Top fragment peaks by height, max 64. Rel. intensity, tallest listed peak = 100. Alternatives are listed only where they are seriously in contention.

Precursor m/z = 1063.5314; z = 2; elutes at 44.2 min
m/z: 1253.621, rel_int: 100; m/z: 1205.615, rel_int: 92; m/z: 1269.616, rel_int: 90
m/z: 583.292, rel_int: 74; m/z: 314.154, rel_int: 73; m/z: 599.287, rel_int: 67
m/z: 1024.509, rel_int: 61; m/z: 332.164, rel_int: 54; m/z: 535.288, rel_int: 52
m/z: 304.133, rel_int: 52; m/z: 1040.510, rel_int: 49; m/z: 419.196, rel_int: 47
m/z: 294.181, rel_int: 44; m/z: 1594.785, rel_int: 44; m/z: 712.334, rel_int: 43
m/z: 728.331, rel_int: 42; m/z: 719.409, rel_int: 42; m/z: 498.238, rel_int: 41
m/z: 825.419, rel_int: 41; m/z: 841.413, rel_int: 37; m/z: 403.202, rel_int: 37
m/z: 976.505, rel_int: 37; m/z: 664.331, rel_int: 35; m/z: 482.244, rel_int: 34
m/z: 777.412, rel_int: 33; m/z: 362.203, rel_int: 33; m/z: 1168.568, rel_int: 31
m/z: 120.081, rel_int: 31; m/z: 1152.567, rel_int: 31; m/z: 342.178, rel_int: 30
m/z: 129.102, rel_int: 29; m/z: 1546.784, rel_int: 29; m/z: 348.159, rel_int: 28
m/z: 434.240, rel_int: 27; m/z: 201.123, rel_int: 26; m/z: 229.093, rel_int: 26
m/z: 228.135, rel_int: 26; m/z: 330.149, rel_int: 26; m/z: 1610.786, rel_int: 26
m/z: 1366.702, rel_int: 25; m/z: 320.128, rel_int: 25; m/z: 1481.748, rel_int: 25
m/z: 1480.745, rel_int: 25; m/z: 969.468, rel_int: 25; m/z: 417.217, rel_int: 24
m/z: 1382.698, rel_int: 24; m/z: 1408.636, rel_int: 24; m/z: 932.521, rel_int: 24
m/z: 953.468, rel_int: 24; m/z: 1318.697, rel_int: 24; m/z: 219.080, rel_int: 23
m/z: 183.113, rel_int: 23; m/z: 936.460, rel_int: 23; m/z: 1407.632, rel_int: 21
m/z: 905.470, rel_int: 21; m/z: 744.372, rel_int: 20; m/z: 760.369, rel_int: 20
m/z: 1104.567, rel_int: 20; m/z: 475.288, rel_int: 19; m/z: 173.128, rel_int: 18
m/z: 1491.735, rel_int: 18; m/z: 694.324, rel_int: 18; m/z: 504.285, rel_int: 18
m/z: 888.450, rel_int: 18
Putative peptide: VTM(ox)ALNNITQAQLETGMFK
How sure: 95%
Other possibilities: none close
Modified residues: oxidation on M3 | Calculated mass: 2125.0548 Da | Mass error: -3.1 ppm | Cleavages seen: 15 of 18 | Stretches of unproven order: V1-T2, G16-M17, F18-K19
Fragment assignments: y(11) at 1253.621, y(5) at 583.292, y(9) at 1024.509, internal-M(ox)AL at 332.164, b(4) at 419.196, y(2) at 294.181, y(14) at 1594.785, y(6) at 712.334, y(7) at 825.419, y(4) at 482.244, imm F at 120.081, y(10) at 1152.567, internal-LNN at 342.178, y(1)-H2O at 129.102, b(3) at 348.159, b(2) at 201.123, b(3)-H2O at 330.149, y(12) at 1366.702, internal-TM(ox)A at 320.128, y(13) 13C at 1481.748, y(13) at 1480.745, y(8) at 953.468, b(2)-H2O at 183.113, b(7) at 760.369, a(2) at 173.128, y(6)-H2O at 694.324

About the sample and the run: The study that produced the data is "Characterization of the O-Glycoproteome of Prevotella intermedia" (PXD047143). The analysed material came from Prevotella intermedia ATCC 25611 = DSM 20706. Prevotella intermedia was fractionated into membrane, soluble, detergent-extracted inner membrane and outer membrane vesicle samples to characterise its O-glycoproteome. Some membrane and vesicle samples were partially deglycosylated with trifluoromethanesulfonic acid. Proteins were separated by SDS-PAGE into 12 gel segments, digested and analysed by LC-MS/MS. Recorded for this sample: strain: ATCC 25611. Digestion was done with trypsin. Run on Orbitrap Fusion Lumos.